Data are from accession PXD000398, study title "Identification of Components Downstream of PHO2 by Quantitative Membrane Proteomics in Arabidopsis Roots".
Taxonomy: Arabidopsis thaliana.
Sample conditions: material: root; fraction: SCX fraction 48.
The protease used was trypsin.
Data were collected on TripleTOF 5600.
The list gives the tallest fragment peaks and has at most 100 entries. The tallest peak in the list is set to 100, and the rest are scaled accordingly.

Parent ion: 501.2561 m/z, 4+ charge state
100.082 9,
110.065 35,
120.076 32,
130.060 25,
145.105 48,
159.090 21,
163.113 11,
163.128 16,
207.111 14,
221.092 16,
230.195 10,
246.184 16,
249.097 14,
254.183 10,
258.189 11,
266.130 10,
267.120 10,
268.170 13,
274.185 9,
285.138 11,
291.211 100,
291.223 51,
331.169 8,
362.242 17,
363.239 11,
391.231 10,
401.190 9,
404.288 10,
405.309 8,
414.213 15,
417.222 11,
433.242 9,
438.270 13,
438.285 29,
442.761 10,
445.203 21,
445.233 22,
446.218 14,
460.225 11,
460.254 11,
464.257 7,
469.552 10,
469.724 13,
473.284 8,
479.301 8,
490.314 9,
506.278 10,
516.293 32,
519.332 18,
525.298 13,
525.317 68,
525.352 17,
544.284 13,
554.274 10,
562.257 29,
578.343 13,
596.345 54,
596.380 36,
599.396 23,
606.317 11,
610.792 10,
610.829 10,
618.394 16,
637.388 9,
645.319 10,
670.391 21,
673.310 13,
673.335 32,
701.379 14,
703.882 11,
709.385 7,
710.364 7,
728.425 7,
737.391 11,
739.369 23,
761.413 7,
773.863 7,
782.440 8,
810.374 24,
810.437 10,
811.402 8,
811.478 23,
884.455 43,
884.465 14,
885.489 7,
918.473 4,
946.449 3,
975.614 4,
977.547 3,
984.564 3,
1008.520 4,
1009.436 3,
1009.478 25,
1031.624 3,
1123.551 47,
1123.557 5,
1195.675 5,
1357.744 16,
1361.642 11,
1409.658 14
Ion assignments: 291.211 (y1 +K(itraq4)), 438.285 (y2 +F), 525.317 (y3 +S), 596.345 (y4 +A), 782.440 (y5 +W), 331.169 (b2 +(itraq4)-EG), 544.284 (b4 +NV), 673.335 (b5 +E), 810.374 (b6 +H), 469.724 (b7^2 +Q), 1009.478 (b8 +A), 562.257 (b9^2 +N), 610.792 (b10^2 +P), 274.185 (y1-NH3), 578.343 (y4-H2O), 773.863 (b13-H2O^2), 417.222 (a3), 159.090 (imm W)
Leading candidate: (itraq4)-EGNVEHQANPWASFK(itraq4), secure, 99%
Modifications: an iTRAQ 4-plex tag on the N-terminus and an iTRAQ 4-plex tag on K15
Mass error: +0.2 ppm
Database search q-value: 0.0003
Observed mass: 2000.995 Da